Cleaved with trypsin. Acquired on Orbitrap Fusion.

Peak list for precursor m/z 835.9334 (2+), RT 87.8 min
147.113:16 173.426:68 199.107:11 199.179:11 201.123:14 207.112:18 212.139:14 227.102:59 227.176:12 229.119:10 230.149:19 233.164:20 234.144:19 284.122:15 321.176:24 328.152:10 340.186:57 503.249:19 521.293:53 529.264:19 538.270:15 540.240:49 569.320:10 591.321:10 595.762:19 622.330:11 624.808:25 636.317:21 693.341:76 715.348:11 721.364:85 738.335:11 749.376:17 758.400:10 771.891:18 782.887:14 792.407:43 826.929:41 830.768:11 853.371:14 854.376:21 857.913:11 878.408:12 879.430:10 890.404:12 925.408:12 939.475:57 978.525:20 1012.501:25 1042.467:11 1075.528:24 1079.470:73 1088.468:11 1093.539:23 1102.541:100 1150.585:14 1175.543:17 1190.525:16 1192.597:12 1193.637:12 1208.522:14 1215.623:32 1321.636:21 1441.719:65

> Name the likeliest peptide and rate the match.
#1 KTPEIYFVGN(deam)SISSK | 0.99

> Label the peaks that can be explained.
147.113 y1
199.107 int. TP
201.123 int. SI
212.139 b2-H2O
227.102 int. PE
230.149 b2
234.144 y2
321.176 y3
328.152 int. TPE
340.186 int. PEI
503.249 int. PEIY
521.293 y5
636.317 y6
693.341 y7
721.364 y13²⁺
771.891 y14²⁺
792.407 y8
826.929 parent-H2O²⁺
939.475 y9
978.525 b8
1102.541 y10
1150.585 b10
1215.623 y11
1441.719 y13

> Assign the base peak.
m/z 1102.541 is identified as y10, representing the last 10 residues (YFVGNSISSK), charge 1+.

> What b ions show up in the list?
b2, b8 and b10.